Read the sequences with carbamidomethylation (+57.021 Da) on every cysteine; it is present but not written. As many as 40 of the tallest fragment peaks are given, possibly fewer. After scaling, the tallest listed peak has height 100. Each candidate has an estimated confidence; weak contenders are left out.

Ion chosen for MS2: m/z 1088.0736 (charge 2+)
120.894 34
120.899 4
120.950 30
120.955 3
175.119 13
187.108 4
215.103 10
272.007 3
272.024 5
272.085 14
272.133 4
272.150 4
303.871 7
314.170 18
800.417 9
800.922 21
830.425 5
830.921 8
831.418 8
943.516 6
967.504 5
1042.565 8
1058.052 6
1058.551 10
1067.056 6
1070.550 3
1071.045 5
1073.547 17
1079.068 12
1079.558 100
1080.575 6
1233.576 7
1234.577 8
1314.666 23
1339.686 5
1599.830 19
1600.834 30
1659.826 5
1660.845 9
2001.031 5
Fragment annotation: y1 (175.119); y10 (967.504); y11 (1080.575); y13 (1339.686); y16 (1660.845); y16^2 (830.921); b15 (1659.826); b15^2 (830.425); b19 (2001.031); parent-18^2 (1079.068); parent-17^2 (1079.558); y16^2 iso1 (831.418)
Best hit: RINMAHLCVIGSHAVNGVAR
Confidence: high
PTMs: only the fixed ones
Elemental formula: C91H155N33O25S2
Calculated monoisotopic mass: 2174.1313 Da
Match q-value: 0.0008
Organism: Homo sapiens
Precursor neutral mass: 2174.133 Da

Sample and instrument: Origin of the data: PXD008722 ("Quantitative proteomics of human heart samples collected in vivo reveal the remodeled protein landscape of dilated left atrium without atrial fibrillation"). Organism(s): Homo sapiens. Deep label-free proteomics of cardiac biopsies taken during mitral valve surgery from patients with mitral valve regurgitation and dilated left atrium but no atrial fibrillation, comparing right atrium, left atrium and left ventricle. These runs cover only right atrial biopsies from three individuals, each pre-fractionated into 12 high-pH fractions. Digestion protease: trypsin. Measured on Q Exactive (HCD).